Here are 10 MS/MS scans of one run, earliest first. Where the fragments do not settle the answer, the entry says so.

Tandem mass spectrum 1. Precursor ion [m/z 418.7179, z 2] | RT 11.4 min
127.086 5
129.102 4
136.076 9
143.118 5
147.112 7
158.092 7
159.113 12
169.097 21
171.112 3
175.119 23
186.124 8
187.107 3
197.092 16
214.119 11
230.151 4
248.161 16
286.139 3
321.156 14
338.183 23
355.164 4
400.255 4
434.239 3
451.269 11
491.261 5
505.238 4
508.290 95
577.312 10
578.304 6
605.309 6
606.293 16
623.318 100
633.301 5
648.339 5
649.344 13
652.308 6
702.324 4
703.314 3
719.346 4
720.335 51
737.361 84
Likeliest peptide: none found

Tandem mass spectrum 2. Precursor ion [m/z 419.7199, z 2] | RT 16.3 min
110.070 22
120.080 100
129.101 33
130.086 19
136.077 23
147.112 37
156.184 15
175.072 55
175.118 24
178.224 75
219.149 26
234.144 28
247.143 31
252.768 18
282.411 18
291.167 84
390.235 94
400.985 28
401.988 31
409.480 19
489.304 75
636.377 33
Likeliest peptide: DSFVVGSK
Estimated probability: 0.98
Protein: Uncharacterized protein (I4F81_011536, A0ACC3CFV5)
Identified fragments: 120.080 is F immonium, 129.101 is y1-18, 130.086 is y1-17, 147.112 is y1, 175.072 is a2, 219.149 is int. FV-28, 234.144 is y2, 247.143 is int. FV, 291.167 is y3, 390.235 is y4, 489.304 is y5, 636.377 is y6

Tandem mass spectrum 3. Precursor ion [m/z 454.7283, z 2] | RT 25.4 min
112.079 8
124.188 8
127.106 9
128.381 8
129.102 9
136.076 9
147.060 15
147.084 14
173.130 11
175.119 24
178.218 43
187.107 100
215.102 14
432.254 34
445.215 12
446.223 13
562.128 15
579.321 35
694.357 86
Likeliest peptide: DVDFSAVR
Estimated probability: 0.85
Runners-up: none of these (confidence 0.15)
Protein: Uncharacterized protein (I4F81_001115, A0ACC3BKN1)
Identified fragments: 175.119 is y1, 187.107 is a2, 215.102 is b2, 432.254 is y4, 579.321 is y5, 694.357 is y6

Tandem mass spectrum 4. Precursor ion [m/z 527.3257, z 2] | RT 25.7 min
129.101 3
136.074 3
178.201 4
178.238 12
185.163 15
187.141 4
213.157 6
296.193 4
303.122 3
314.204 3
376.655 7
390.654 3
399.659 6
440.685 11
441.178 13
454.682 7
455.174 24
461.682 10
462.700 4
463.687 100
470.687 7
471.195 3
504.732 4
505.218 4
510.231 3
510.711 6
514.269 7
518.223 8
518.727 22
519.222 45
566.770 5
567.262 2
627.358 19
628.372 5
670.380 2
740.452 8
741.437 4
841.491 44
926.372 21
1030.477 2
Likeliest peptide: IVTIIQNPR
Estimated probability: 0.70
Runners-up: none of these (confidence 0.30)
Identified fragments: 185.163 is a2, 213.157 is b2, 296.193 is b3-18, 314.204 is b3, 514.269 is y4, 627.358 is y5, 740.452 is y6, 841.491 is y7

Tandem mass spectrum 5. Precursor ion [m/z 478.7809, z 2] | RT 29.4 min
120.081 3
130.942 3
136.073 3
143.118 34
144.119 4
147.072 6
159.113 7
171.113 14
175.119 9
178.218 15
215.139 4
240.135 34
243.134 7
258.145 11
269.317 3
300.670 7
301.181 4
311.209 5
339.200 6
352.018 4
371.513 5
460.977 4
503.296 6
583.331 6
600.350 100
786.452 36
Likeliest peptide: GISVPSLQR
Estimated probability: 0.90
Protein: Uncharacterized protein (I4F81_012465, A0ACC3CI98)
Identified fragments: 143.118 is a2, 171.113 is b2, 175.119 is y1, 240.135 is b3-18, 258.145 is b3, 339.200 is b4-18, 503.296 is y4, 583.331 is y5-17, 600.350 is y5, 786.452 is y7

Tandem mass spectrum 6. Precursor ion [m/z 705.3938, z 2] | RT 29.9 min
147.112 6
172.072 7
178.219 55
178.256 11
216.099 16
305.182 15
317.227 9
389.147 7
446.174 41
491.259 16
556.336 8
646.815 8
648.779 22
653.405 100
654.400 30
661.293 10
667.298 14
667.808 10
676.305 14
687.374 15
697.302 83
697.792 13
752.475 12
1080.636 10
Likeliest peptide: SQNGGTLVPPALQK
Estimated probability: 0.90
Protein: Uncharacterized protein (I4F81_011886, A0ACC3CHN7)
Identified fragments: 147.112 is y1, 216.099 is b2, 556.336 is y5, 653.405 is y6, 752.475 is y7, 1080.636 is y11

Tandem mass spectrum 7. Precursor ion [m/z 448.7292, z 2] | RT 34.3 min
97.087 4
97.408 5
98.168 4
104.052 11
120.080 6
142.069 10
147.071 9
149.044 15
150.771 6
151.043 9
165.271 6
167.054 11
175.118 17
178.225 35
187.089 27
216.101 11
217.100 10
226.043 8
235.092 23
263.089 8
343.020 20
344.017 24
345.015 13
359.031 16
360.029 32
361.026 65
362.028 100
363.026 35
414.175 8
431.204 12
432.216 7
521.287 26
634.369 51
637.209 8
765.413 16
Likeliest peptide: MMLAFQR
Estimated probability: 0.80
Runners-up: none of these (confidence 0.20)
Identified fragments: 104.052 is M immonium, 120.080 is F immonium, 175.118 is y1, 235.092 is a2, 263.089 is b2, 521.287 is y4, 634.369 is y5, 765.413 is y6

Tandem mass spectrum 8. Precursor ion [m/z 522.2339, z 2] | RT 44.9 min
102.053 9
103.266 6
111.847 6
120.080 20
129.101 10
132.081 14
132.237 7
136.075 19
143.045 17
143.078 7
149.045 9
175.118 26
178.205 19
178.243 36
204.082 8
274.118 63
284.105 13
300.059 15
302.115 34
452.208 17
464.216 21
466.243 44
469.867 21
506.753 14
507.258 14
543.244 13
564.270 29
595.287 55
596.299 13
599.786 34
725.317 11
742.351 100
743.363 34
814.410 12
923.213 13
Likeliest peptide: DWFEGSFR
Estimated probability: 0.80
Runners-up: none of these (confidence 0.20)
Identified fragments: 120.080 is F immonium, 175.118 is y1, 274.118 is a2, 284.105 is b2-18, 302.115 is b2, 466.243 is y4, 595.287 is y5, 742.351 is y6

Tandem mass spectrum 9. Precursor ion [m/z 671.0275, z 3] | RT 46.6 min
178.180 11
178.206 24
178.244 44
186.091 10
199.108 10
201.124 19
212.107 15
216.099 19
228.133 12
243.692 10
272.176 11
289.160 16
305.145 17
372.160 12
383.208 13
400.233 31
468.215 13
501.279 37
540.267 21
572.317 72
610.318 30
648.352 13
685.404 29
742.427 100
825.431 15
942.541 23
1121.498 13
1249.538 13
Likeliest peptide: unassigned

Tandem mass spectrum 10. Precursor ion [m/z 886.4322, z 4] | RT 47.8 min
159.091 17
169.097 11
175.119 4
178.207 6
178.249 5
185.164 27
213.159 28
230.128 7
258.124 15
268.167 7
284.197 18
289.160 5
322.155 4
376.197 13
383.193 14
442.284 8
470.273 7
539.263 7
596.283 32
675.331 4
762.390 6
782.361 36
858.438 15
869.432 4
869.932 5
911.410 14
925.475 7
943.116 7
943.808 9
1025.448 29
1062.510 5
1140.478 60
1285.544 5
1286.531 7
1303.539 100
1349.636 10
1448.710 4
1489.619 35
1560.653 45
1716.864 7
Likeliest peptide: unknown
Part of the spectrum fits: LVAWYDNEWGYSNR, 2+, precursor 886.91. Ions: 175.119 is y1, 213.159 is b2, 284.197 is b3, 289.160 is y2, 376.197 is y3, 470.273 is b4, 596.283 is y5, 782.361 is y6, 1025.448 is y8, 1140.478 is y9, 1303.539 is y10, 1489.619 is y11, 1560.653 is y12

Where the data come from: The sample analysed here came from Pyropia haitanensis. Proteolysis: trypsin. Peptides were fragmented with HCD and the spectra were recorded on Orbitrap Fusion Lumos.